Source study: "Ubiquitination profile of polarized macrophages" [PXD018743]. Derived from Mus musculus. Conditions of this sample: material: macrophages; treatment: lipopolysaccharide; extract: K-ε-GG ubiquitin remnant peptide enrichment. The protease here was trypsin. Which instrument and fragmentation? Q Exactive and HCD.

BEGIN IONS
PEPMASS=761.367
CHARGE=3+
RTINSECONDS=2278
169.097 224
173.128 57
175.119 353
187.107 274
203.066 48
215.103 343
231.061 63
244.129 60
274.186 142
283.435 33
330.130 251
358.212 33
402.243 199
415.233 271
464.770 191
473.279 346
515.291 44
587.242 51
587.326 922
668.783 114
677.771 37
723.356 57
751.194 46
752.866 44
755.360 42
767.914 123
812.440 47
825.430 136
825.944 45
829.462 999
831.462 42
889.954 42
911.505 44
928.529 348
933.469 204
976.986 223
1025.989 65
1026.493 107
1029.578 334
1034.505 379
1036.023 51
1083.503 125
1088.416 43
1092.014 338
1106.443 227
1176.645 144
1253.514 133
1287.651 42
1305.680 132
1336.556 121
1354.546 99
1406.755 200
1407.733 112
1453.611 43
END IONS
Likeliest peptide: VDDSSEDKTEFTVK(gg)NAQVR
Match confidence: very strong
Close rivals: none in contention
Mods: a diglycine remnant of ubiquitin on K14
Chemical formula: C94H152N28O38
Theoretical neutral mass: 2281.0822 Da
Cleavages seen: 18 of 18
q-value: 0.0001
Source protein: Alanine--tRNA ligase, cytoplasmic (Aars1, Q8BGQ7)
Protein's organism: Mus musculus
Precursor neutral mass: 2281.079 Da
Stretches of unproven order: none
Identified fragments: y6 (829.462); y5 (587.326); y17^2 (1034.505); y1 (175.119); y7 (928.529); y4 (473.279); b2 (215.103); y18^2 (1092.014); y8 (1029.578); a2 (187.107); y6^2 (415.233); b3 (330.130); b10 (1106.443); y16^2 (976.986); y15^2 (933.469); y11 (1406.755); y3 (402.243); y7^2 (464.770); y9 (1176.645); y2 (274.186); y13^2 (825.430); b11 (1253.514); y10 (1305.680); y18-17^2 (1083.503); y12^2 (767.914); b12-18 (1336.556); b12-18^2 (668.783); y17-17^2 isotope (1026.493); b12 (1354.546); y17-17^2 (1025.989); internal DD (231.061); internal DK (244.129); internal DS (203.066); y6-17 (812.440); y7-17 (911.505); y8^2 (515.291); b13 (1453.611); y14^2 (889.954); parent-18^3 (755.360)